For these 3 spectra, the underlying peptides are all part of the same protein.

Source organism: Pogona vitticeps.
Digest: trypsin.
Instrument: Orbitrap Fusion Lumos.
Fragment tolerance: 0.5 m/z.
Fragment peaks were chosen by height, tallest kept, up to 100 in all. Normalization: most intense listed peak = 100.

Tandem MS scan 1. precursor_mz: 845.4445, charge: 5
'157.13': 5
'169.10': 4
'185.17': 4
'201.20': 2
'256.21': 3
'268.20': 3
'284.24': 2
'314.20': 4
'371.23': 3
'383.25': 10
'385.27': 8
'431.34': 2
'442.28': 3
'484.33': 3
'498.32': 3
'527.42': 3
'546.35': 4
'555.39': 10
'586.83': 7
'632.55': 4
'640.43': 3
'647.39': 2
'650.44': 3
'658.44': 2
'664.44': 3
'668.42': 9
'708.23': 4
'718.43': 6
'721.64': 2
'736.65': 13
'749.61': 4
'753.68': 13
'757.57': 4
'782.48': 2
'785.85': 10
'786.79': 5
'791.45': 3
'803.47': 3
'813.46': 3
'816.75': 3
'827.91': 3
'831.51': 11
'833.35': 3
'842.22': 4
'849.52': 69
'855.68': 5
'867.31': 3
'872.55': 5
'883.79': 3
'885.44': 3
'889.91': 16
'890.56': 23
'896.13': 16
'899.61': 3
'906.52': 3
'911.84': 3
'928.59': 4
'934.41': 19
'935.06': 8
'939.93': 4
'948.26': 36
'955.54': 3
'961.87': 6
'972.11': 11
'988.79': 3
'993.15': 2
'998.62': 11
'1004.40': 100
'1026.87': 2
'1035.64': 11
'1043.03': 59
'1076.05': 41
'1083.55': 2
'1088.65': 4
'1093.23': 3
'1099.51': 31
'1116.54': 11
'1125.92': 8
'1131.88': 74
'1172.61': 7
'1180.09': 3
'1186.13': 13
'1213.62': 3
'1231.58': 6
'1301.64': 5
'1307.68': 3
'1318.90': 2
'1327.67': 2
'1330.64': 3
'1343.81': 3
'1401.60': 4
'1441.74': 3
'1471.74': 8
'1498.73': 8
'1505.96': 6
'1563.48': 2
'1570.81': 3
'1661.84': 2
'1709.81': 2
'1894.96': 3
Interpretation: AIAELGIYPAVDPLDSTSRIMDPNIVGLEHYDVARGVQK
How sure: 0.98
Peak labels: 431.34 = y4, 658.44 = y6, 757.57 = y7, 872.55 = y8, 1035.64 = y9, 1172.61 = y10, 586.83 = y10^2+, 1301.64 = y11, 1471.74 = y13, 736.65 = y13^2+, 1570.81 = y14, 785.85 = y14^2+, 899.61 = y16^2+, 1894.96 = y17, 948.26 = y17^2+, 896.13 = y24^3+, 934.41 = y25^3+, 972.11 = y26^3+, 1505.96 = y27^2+, 1004.40 = y27^3+, 1563.48 = y28^2+, 1099.51 = y30^3+, 1131.88 = y31^3+, 1186.13 = y32^3+, 185.17 = b2, 256.21 = b3, 385.27 = b4, 498.32 = b5, 555.39 = b6, 668.42 = b7, 831.51 = b8, 928.59 = b9, 889.91 = y24-18^3+, 650.44 = b7-18, 157.13 = a2, 998.62 = y27-18^3+ or y27-17^3+

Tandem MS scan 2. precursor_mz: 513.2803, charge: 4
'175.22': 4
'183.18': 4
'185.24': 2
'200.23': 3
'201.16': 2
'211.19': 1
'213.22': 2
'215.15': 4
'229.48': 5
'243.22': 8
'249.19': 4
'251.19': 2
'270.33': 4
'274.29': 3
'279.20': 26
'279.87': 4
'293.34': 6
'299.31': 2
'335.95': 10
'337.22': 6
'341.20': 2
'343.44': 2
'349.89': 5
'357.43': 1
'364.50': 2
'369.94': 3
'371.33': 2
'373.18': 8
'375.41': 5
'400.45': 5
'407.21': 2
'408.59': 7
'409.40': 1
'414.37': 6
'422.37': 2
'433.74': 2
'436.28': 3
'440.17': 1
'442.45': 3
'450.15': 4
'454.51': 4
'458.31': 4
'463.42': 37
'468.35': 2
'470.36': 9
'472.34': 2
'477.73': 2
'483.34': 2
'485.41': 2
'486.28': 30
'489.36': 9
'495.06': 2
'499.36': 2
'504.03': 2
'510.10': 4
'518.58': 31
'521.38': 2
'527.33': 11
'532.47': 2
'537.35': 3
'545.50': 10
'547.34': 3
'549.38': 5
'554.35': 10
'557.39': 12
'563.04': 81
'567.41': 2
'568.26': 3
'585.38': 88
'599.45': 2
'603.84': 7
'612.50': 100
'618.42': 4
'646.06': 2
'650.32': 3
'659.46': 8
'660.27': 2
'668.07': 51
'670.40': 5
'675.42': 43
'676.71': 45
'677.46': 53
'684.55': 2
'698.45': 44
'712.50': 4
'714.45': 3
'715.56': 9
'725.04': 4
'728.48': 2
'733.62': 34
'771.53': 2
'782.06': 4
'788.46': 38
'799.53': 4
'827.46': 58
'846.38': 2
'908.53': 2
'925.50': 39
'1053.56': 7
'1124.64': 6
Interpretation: DTRLVLEVAQHLGENTVR
How sure: 0.99
Peak labels: 175.22 = y1, 274.29 = y2, 375.41 = y3, 489.36 = y4, 618.42 = y5, 675.42 = y6, 788.46 = y7, 925.50 = y8, 463.42 = y8^2+, 1053.56 = y9, 527.33 = y9^2+, 1124.64 = y10, 563.04 = y10^2+, 612.50 = y11^2+, 676.71 = y12^2+, 733.62 = y13^2+, 373.18 = b3, 486.28 = b4, 585.38 = b5, 698.45 = b6, 827.46 = b7, 668.07 = y12-18^2+, 458.31 = a4, 557.39 = a5, 799.53 = a7

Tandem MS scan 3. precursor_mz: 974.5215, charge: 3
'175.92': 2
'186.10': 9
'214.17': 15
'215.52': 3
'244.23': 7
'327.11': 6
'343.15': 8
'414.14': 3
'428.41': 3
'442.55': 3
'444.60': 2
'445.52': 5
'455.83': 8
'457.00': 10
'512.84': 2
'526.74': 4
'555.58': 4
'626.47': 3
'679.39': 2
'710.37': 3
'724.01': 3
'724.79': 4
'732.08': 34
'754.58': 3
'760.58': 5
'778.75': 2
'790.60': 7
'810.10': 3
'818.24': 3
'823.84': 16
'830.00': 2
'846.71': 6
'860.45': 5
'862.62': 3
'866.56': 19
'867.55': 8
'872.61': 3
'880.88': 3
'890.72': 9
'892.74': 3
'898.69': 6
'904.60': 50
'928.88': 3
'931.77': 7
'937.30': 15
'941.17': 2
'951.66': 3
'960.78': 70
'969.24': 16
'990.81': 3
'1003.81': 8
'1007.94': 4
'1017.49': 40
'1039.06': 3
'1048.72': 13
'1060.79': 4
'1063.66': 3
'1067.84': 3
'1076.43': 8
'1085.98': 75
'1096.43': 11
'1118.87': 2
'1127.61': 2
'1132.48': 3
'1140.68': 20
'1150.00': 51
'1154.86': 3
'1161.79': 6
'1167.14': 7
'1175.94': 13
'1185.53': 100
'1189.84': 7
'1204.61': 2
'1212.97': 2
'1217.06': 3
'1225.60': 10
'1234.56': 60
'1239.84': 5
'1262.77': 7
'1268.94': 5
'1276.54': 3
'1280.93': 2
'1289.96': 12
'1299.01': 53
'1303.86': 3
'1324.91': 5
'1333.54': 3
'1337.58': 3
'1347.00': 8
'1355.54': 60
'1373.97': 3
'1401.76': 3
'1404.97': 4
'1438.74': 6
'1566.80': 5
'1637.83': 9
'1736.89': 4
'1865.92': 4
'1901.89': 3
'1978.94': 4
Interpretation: LVLEVAQHLGENTVRTIAMDGTEGLVR
How sure: 0.99
Peak labels: 1048.72 = y10, 1262.77 = y12, 810.10 = y15^2+, 931.77 = y17^2+, 1234.56 = y23^2+, 1299.01 = y24^2+, 1355.54 = y25^2+, 890.72 = b8, 1003.81 = b9, 1060.79 = b10, 1189.84 = b11, 1303.86 = b12, 1096.43 = b20^2+, 1239.84 = b23^2+, 1324.91 = b25^2+, 866.56 = y24^3+ or y16^2+, 937.30 = b17^2+ or y26^3+, 1076.43 = y20-18^2+ or y20-17^2+, 1175.94 = y22-18^2+ or y22-17^2+, 1225.60 = y23-17^2+ or y23-18^2+, 1289.96 = y24-18^2+ or y24-17^2+

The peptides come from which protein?
ATP synthase subunit beta (ATP5F1B, A0A6J0SV67).

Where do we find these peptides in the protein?
DTRLVLEVAQHLGENTVR (95-112), LVLEVAQHLGENTVRTIAMDGTEGLVR (98-124), AIAELGIYPAVDPLDSTSRIMDPNIVGLEHYDVARGVQK (391-429).

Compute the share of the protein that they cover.
69 of its 531 residues (13%).